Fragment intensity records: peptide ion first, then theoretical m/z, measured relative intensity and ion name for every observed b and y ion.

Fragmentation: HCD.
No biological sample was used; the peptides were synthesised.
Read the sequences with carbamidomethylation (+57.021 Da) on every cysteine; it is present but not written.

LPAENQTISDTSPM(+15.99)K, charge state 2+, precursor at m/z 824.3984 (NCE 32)
147.113 100 y_1
211.144 380 b_2
282.181 230 b_3
294.148 100 y_2
391.201 999 y_3
411.224 250 b_4
478.233 180 y_4
525.267 160 b_5
579.281 320 y_5
619.290 20 y_11(2+)
653.325 160 b_6
694.308 120 y_6
719.330 90 y_13(2+)
754.373 190 b_7
767.856 819 y_14(2+)
781.340 519 y_7
867.457 110 b_8
894.424 240 y_8
954.489 20 b_9
995.471 370 y_9
1069.516 130 b_10
1123.530 110 y_10
1170.564 20 b_11
1237.573 220 y_11
1257.596 60 b_12
1366.615 130 y_12
1437.653 200 y_13
1534.705 30 y_14

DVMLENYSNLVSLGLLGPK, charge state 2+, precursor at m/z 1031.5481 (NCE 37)
147.113 180 y_1
215.103 999 b_2
244.166 300 y_2
301.187 679 y_3
346.143 669 b_3
414.271 370 y_4
459.227 160 b_4
527.355 160 y_5
584.377 529 y_6
588.270 60 b_5
697.461 290 y_7
784.493 689 y_8
883.561 330 y_9
996.645 200 y_10
1110.688 170 y_11
1197.720 340 y_12
1360.783 130 y_13
1474.826 50 y_14

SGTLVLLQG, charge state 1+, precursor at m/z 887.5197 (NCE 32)
204.098 320 y_2
246.108 360 b_3
317.182 130 y_3
359.193 739 b_4
430.266 350 y_4
458.261 999 b_5
571.345 599 b_6
684.429 170 b_7

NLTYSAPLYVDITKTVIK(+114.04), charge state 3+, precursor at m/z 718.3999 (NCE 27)
228.134 739 b_2
261.156 999 y_1
329.182 290 b_3
374.240 470 y_2
574.356 50 y_4
579.277 50 b_5
650.314 70 b_6
702.451 140 y_5
747.367 70 b_7
752.443 500 y_12(2+)
787.961 150 y_13(2+)
803.499 270 y_6
831.477 140 y_14(2+)
913.009 210 y_15(2+)
916.583 120 y_7
963.533 300 y_16(2+)
1031.609 450 y_8
1130.678 340 y_9
1293.741 110 y_10
1503.878 180 y_12

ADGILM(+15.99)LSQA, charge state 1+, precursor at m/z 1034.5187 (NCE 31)
218.114 140 y_2
244.093 340 b_3
305.146 280 y_3
357.177 749 b_4
418.230 120 y_4
470.261 490 b_5
565.265 190 y_5
617.296 999 b_6
678.349 170 y_6
730.380 360 b_7
817.412 170 b_8

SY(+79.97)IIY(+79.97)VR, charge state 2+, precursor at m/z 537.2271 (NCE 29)
175.119 90 y_1
274.187 90 y_2
331.069 889 b_2
444.153 270 b_3
517.217 470 y_3
557.237 30 b_4
630.301 679 y_4
743.385 999 y_5
986.415 90 y_6

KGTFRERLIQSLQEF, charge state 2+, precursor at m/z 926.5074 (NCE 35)
166.086 520 y_1
186.124 71 b_2
295.129 51 y_2
423.187 184 y_3
434.240 122 b_4
438.246 173 b_7(2+)
551.330 163 b_9(2+)
590.341 235 b_5
615.359 265 b_10(2+)
658.875 245 b_11(2+)
709.891 112 y_11(2+)
715.417 438 b_12(2+)
719.383 235 b_6
779.447 510 b_13(2+)
783.425 133 y_12(2+)
833.949 82 y_13(2+)
843.968 999 b_14(2+)
862.460 265 y_14(2+)
875.485 102 b_7
1101.653 51 b_9
1133.631 235 y_9
1262.674 143 y_10

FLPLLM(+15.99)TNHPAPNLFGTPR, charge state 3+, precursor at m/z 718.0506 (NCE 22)
261.160 250 b_2
451.248 25 y_8(2+)
535.293 25 y_10(2+)
626.331 50 b_11(2+)
784.886 75 y_14(2+)
841.428 100 y_15(2+)
897.970 50 y_16(2+)
901.489 50 y_8
946.507 999 b_8

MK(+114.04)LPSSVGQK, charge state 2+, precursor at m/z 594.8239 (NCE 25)
147.113 50 y_1
275.171 10 y_2
332.193 70 y_3
374.186 350 b_2
431.261 20 y_4
487.270 430 b_3
518.293 20 y_5
529.304 140 y_9(2+)
605.325 40 y_6
702.378 999 y_7
758.387 30 b_6
815.462 739 y_8
857.455 30 b_7
914.476 20 b_8
1042.535 40 b_9
1057.600 40 y_9

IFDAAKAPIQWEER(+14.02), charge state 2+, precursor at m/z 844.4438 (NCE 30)
189.135 50 y_1
261.160 60 b_2
318.177 50 y_2
376.187 200 b_3
447.220 110 y_3
518.261 160 b_5
585.817 120 y_9(2+)
646.356 50 b_6
656.854 110 y_11(2+)
717.393 300 b_7
787.902 110 y_13(2+)
971.495 999 y_7
1042.532 699 y_8
1170.627 270 y_9
1241.664 160 y_10
1427.728 50 y_12

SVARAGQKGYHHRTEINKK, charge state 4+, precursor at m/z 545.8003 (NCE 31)
147.113 263 y_1
187.108 105 b_2
461.581 105 y_11(3+)
513.296 105 y_8(2+)
542.305 315 b_6
560.289 53 b_15(3+)
578.305 158 b_11(2+)
581.826 105 y_9(2+)
635.998 210 b_17(3+)
663.357 105 y_10(2+)
665.365 999 y_17(3+)
670.363 158 b_7
678.696 736 b_18(3+)
691.868 473 y_11(2+)
698.387 105 y_18(3+)
755.916 105 y_12(2+)
798.458 105 b_8
953.493 53 b_17(2+)

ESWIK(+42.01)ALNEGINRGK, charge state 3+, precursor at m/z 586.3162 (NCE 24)
217.082 20 b_2
322.696 10 y_6(2+)
387.217 10 y_7(2+)
403.161 30 b_3
444.238 60 y_8(2+)
474.278 20 y_4
500.780 120 y_9(2+)
536.299 559 y_10(2+)
621.352 999 y_11(2+)
644.384 40 y_6
677.894 470 y_12(2+)
757.388 10 b_6
770.933 210 y_13(2+)
773.426 10 y_7
814.449 50 y_14(2+)
887.469 30 y_8
1000.553 10 y_9